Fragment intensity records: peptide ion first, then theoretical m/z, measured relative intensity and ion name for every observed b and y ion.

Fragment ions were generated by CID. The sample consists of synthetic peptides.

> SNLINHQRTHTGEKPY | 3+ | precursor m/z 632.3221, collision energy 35
1) 182.081 [1] y1
2) 202.082 [107] b2
3) 204.118 [2] y3(2+)
4) 279.134 [326] y2
5) 297.150 [13] y5(2+)
6) 315.166 [150] b3
7) 340.180 [8] b6(2+)
8) 404.209 [4] b7(2+)
9) 407.229 [39] y3
10) 416.203 [31] y7(2+)
11) 428.250 [47] b4
12) 482.260 [44] b8(2+)
13) 532.783 [78] b9(2+)
14) 536.271 [49] y4
15) 542.293 [25] b5
16) 544.778 [102] y9(2+)
17) 593.293 [97] y5
18) 601.313 [200] b10(2+)
19) 608.807 [234] y10(2+)
20) 651.837 [63] b11(2+)
21) 677.337 [180] y11(2+)
22) 679.352 [60] b6
23) 680.347 [46] b12(2+)
24) 694.341 [70] y6
25) 734.358 [496] y12(2+)
26) 744.869 [270] b13(2+)
27) 790.900 [496] y13(2+)
28) 807.411 [37] b7
29) 808.916 [999] b14(2+)
30) 831.400 [32] y7
31) 847.442 [220] y14(2+)
32) 857.443 [26] b15(2+)
33) 904.464 [11] y15(2+)
34) 932.447 [18] y8
35) 963.512 [12] b8
36) 1064.560 [29] b9
37) 1088.548 [5] y9
38) 1201.619 [13] b10
39) 1216.607 [2] y10
40) 1302.666 [2] b11
41) 1488.730 [3] b13

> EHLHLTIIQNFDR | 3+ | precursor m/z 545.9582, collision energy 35
1) 175.119 [112] y1
2) 219.111 [11] y3(2+)
3) 259.130 [29] b4(2+)
4) 267.109 [20] b2
5) 276.132 [27] y4(2+)
6) 290.146 [66] y2
7) 340.162 [146] y5(2+)
8) 366.195 [68] b6(2+)
9) 380.193 [23] b3
10) 396.704 [366] y6(2+)
11) 422.737 [368] b7(2+)
12) 437.214 [230] y3
13) 453.246 [123] y7(2+)
14) 479.279 [775] b8(2+)
15) 503.769 [229] y8(2+)
16) 517.252 [224] b4
17) 551.257 [402] y4
18) 560.311 [25] y9(2+)
19) 600.330 [163] b10(2+)
20) 628.841 [85] y10(2+)
21) 630.336 [171] b5
22) 679.316 [999] y5
23) 685.383 [112] y11(2+)
24) 731.378 [150] b12(2+)
25) 731.383 [150] b6
26) 753.912 [23] y12(2+)
27) 792.400 [416] y6
28) 844.468 [206] b7
29) 905.484 [105] y7
30) 957.552 [63] b8
31) 1006.532 [55] y8
32) 1085.610 [10] b9
33) 1119.616 [1] y9

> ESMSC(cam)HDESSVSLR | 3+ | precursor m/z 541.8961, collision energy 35
1) 175.119 [51] y1
2) 188.121 [6] y3(2+)
3) 217.082 [31] b2
4) 237.655 [72] y4(2+)
5) 281.171 [124] y5(2+)
6) 288.203 [90] y2
7) 324.687 [167] y6(2+)
8) 348.122 [11] b3
9) 366.626 [23] b6(2+)
10) 375.235 [999] y3
11) 389.209 [54] y7(2+)
12) 424.139 [32] b7(2+)
13) 435.154 [396] b4
14) 446.722 [13] y8(2+)
15) 474.303 [557] y4
16) 488.660 [41] b8(2+)
17) 515.252 [338] y9(2+)
18) 561.336 [530] y5
19) 575.692 [17] b10(2+)
20) 595.185 [456] b5
21) 595.267 [456] y10(2+)
22) 625.227 [37] b11(2+)
23) 638.783 [788] y11(2+)
24) 648.367 [330] y6
25) 704.303 [255] y12(2+)
26) 732.244 [7] b6
27) 747.819 [39] y13(2+)
28) 777.410 [13] y7
29) 847.271 [6] b7
30) 892.437 [18] y8
31) 976.314 [12] b8
32) 1029.496 [6] y9
33) 1063.346 [1] b9